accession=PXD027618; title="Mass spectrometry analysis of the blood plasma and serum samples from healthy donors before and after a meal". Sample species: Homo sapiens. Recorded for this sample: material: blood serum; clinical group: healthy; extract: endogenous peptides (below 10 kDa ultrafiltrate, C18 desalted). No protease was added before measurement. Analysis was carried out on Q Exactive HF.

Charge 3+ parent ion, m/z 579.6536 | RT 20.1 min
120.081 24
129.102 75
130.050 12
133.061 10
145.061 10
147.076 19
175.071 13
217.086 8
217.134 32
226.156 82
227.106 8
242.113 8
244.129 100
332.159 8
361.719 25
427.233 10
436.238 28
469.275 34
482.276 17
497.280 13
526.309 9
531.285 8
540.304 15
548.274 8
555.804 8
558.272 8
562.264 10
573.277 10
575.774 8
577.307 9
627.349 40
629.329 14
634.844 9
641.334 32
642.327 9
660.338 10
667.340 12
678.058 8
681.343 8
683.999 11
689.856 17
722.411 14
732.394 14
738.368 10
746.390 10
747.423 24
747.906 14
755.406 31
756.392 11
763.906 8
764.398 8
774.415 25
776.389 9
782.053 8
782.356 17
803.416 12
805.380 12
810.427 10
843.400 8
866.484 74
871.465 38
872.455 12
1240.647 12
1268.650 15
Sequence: SGPVRSGPKPFSAPKPQ
How sure: almost certain, 99%
Lower-ranked matches: none close
Modified residues: none
Calculated monoisotopic mass: 1735.9370 Da
Error: +1.2 ppm
Backbone bonds with an ion: 11 of 16
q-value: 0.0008
Fragment ions:
| m/z | ion |
|---|---|
| 120.081 | imm. F |
| 130.050 | y1-NH3 |
| 145.061 | b2 |
| 147.076 | y1 |
| 226.156 | internal-PK |
| 227.106 | y2-NH3 |
| 242.113 | b3 |
| 244.129 | y2 |
| 332.159 | internal-PFS |
| 427.233 | y8-H2O^2+ |
| 436.238 | y8^2+ |
| 469.275 | y4 |
| 482.276 | b10^2+ |
| 497.280 | b5 |
| 540.304 | y5 |
| 555.804 | b11^2+ |
| 627.349 | y6 |
| 634.844 | b13^2+ |
| 641.334 | b7 |
| 747.423 | b15^2+ |
| 756.392 | y7-H2O |
| 774.415 | y7 |
| 866.484 | b9 |
| 871.465 | y8 |
| 1240.647 | y12 |
| 1268.650 | b13 |